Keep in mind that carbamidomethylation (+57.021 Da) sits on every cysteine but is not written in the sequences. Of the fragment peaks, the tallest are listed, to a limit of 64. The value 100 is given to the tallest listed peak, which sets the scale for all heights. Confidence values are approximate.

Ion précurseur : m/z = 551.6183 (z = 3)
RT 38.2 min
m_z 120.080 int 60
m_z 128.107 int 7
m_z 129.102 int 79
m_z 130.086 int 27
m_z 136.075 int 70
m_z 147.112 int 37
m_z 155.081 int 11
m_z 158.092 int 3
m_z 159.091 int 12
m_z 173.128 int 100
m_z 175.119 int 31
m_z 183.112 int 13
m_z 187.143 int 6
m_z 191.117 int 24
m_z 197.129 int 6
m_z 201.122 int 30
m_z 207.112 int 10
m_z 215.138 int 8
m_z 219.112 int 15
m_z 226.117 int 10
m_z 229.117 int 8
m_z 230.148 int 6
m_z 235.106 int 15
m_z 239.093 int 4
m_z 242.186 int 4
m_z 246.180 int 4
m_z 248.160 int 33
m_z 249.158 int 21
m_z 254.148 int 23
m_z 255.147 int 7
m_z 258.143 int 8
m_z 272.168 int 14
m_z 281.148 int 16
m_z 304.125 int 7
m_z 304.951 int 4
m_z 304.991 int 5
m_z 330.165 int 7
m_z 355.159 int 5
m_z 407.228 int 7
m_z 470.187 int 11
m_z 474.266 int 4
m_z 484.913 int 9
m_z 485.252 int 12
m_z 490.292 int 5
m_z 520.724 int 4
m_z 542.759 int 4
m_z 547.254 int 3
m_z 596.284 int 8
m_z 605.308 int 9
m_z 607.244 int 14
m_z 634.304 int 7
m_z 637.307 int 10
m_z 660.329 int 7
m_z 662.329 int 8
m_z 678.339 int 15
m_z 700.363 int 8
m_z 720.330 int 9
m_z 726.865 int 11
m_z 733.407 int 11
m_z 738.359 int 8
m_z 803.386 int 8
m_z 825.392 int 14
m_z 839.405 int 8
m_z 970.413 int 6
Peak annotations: y1 +K = 147.11; y2 +T = 248.16; y4 +LE = 490.29; y5 +D = 605.31; y6 +K = 733.41; y12 2+ = 678.34; y13 2+ +P = 726.87; y13 3+ = 484.91; b2 +SL = 201.12; y1-H2O = 129.10; y1-NH3 = 130.09; y2-H2O = 230.15; b2-H2O = 183.11; a2 = 173.13; internal PGA = 226.12; internal PGAE = 355.16; internal PGAED = 470.19; internal PGAEDH = 607.24
Top candidate: SLPGAEDHIKDLETK
ID confidence: almost certain
Alternative assignments: none
Mods: none
Monoisotopic mass: 1651.8417 Da
Error: -5.2 ppm
Intensity explained: 44%
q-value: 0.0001
Organism: Mus musculus
Stretches of unproven order: S1-L2, G4-I9, L12-E13

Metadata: The sample is from Mus musculus. Conditions of this sample: material: male germ cells; fraction: fraction 1. Peptides were produced with trypsin as the protease. Instrument: Q Exactive HF, HCD.